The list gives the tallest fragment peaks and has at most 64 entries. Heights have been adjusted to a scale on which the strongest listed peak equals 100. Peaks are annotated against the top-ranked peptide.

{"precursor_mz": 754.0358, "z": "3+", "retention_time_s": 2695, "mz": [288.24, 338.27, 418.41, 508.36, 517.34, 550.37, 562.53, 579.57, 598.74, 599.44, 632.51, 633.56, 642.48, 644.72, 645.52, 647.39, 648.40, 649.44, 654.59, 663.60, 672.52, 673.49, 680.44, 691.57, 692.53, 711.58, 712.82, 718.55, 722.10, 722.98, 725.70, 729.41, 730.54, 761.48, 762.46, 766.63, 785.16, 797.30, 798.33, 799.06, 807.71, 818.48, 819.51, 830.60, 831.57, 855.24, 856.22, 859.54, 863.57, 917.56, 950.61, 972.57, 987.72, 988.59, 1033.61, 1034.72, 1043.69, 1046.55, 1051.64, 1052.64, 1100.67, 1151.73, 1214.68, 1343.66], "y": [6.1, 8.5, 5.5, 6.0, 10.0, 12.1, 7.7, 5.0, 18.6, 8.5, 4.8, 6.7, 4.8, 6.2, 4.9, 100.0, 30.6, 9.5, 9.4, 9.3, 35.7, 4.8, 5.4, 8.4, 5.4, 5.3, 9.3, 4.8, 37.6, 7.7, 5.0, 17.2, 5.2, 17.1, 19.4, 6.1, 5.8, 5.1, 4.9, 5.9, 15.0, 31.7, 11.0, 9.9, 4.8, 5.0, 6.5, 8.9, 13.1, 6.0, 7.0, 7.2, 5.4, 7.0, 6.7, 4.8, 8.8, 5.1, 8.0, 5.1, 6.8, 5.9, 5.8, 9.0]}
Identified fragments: 338.27 y2 +YR | 550.37 y4 +PD | 647.39 y5 +P | 761.48 y6 +N | 818.48 y7 +G | 917.56 y8 +V | 1046.55 y9 +E | 418.41 b1 +[+304.2054]-I | 691.57 b4 +DSA | 762.46 b5 +A | 863.57 b6 +T | 950.61 b7 +S | 1051.64 b8 +T | 1214.68 b9 +Y | 1343.66 b10 +E | 672.52 b10 2+ | 722.10 b11 2+ +V | 807.71 b13 2+ +GN | 1043.69 b17 2+ | 1033.61 b8-H2O | 663.60 b10-H2O 2+ | 648.40 y5 13C | 819.51 y7 13C | 1052.64 b8 13C
Suggested sequence: [+304.2054]-IDSAATSTYEVGNPPDYR
Estimated confidence: high
Mods: an iTRAQ 8-plex tag on the N-terminus | Formula: C91[13C]7H150N25[15N]O35 | Monoisotopic mass: 2259.0962 Da | Matched intensity: 60% | Order not fixed by the main ion series: D2-A4, P15-D16

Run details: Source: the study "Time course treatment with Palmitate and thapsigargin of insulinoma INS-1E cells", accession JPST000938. The sample was prepared from Rattus rattus. Recorded for this sample: material: INS-1E insulinoma cells; strain: INS-1E. The peptides come from proteins digested with trypsin. The instrument was LTQ Orbitrap Velos, and the fragmentation method was CID. MS2 resolution: low (0.5 m/z tolerance).